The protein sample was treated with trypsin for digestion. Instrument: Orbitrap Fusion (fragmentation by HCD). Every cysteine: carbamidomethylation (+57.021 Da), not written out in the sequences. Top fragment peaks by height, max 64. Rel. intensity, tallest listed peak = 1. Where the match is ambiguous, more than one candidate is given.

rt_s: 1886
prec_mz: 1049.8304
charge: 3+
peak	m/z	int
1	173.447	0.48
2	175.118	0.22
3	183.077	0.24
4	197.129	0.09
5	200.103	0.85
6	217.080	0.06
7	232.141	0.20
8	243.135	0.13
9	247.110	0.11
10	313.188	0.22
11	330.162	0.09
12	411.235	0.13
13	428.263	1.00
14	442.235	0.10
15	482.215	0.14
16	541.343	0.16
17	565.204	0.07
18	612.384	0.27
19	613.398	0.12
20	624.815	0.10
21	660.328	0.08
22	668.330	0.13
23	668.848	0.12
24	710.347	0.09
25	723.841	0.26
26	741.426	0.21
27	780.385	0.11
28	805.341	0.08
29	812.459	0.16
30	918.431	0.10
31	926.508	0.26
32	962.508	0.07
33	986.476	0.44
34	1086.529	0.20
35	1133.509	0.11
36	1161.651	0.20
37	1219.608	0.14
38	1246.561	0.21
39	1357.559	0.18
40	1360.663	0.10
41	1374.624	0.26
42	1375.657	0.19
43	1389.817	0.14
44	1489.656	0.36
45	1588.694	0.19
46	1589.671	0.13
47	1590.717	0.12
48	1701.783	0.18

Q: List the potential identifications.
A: AQLESLIEHCHQLVDQCCNAEALPVGR
Estimated confidence: 0.99
Runners-up: none

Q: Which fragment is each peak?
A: 175.118: y1+ | 232.141: y2+ | 428.263: y4+ | 541.343: y5+ | 612.384: y6+ | 741.426: y7+ | 812.459: y8+ | 926.508: y9+ | 1086.529: y10+ | 1246.561: y11+ | 1374.624: y12+ | 1489.656: y13+ | 1588.694: y14+ | 1701.783: y15+ | 200.103: b2+ | 313.188: b3+ | 442.235: b4+ | 723.841: b12++ | 780.385: b13++ | 411.235: y4-NH3+ | 183.077: b2-NH3+ | 197.129: PV internal | 217.080: ES internal | 243.135: LE internal

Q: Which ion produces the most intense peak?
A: Ion: y4+. m/z: 428.263. Corresponds to the last 4 residues (PVGR), charge 1+.